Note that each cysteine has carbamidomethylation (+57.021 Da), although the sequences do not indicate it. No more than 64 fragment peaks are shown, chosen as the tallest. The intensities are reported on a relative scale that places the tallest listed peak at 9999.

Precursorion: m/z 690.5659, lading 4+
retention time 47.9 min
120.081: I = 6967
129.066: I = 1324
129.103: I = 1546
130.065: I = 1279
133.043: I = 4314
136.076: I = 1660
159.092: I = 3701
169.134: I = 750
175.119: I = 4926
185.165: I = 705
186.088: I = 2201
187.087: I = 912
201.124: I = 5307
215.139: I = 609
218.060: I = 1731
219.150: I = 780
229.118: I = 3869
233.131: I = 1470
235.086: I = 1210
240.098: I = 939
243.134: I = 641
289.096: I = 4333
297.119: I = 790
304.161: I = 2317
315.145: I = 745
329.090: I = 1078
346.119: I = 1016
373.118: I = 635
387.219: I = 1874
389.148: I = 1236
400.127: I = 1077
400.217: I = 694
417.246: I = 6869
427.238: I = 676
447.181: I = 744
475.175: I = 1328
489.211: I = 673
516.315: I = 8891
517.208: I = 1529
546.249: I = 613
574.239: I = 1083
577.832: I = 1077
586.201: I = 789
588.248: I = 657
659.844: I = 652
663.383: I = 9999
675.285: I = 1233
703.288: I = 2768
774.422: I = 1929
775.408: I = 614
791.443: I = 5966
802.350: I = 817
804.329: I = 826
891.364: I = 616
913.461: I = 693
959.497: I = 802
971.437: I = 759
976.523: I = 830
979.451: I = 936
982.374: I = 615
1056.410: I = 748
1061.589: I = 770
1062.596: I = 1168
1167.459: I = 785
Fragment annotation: immonium F = 120.08; int. GA = 129.07; immonium C(cam) = 133.04; immonium Y = 136.08; immonium W = 159.09; y1 = 175.12; int. GQ = 186.09; a2 = 201.12; int. LE-CO = 215.14; int. CG = 218.06; b2 = 229.12; int. LE = 243.13; int. CGA = 289.10; y2 = 304.16; int. GAW = 315.15; int. CGQ = 346.12; y6-H2O++ = 387.22; b3 = 389.15; y3-NH3 = 400.22; y3 = 417.25; int. CGAW = 475.18; a5 = 489.21; y4 = 516.32; b5 = 517.21; y5 = 663.38; b6 = 703.29; y6-NH3 = 774.42; y6 = 791.44; b7 = 802.35; y8-NH3 = 959.50; y8 = 976.52; y16++ = 979.45
Rank 1: VECGAWVGYEHTSFCGQQFVLER - almost certain, 99%
Molecular formula: C122H175N33O37S2 | Monoisotopic mass: 2758.2268 Da | Bond coverage: 12 of 22 | Protein's organism: Bos taurus | Order not fixed by the main ion series: V1-E2, G4-A5, G8-C15, G16-Q17

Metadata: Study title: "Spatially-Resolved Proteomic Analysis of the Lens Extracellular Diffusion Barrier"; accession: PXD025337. This one is from Bos taurus. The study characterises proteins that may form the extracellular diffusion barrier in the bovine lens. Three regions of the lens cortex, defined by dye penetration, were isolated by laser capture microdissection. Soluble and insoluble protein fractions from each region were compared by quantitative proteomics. The proteins underwent trypsin digestion. Instrument: Q Exactive Plus, HCD.